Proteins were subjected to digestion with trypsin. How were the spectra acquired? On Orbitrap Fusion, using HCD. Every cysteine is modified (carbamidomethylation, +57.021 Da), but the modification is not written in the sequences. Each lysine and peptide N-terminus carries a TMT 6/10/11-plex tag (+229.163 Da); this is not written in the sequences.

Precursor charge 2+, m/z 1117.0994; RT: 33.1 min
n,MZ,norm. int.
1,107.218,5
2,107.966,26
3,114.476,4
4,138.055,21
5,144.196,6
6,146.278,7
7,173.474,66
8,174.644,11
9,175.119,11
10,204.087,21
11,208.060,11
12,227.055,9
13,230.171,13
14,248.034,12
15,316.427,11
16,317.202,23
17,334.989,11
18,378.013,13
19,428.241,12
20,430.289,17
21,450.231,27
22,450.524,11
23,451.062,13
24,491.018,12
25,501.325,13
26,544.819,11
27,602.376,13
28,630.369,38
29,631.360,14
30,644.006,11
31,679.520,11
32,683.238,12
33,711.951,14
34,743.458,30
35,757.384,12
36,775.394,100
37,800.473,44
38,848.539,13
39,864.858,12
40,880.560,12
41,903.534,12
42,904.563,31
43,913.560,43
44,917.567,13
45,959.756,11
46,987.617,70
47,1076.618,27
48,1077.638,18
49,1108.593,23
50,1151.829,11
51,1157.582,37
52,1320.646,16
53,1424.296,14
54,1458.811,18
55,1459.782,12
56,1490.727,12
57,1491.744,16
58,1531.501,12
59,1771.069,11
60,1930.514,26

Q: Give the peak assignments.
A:
- 175.119: y1 +R
- 450.231: y4 +STS
- 775.394: y7 +PLD
- 1157.582: y11
- 1320.646: y12 +Y
- 1490.727: y14 +GI
- 317.202: b1 +S
- 430.289: b2 +I
- 501.325: b3 +A
- 630.369: b4 +E
- 743.458: b5 +L
- 800.473: b6 +G
- 913.560: b7 +I
- 1076.618: b8 +Y
- 1458.811: b12
- 757.384: y7-H2O
- 602.376: a4
- 1108.593: p-NH3++
- 230.171: cleaved tag

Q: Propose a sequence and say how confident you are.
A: {"SIAELGIYPAVDPLDSTSR": "confident"}

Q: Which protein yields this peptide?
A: ATP synthase subunit beta, mitochondrial (ATP2, P38482), residues 367 to 385.

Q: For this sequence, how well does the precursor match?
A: Since the calculated m/z is 1117.0993, the error works out to +0.1 ppm.

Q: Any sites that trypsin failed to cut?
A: Zero.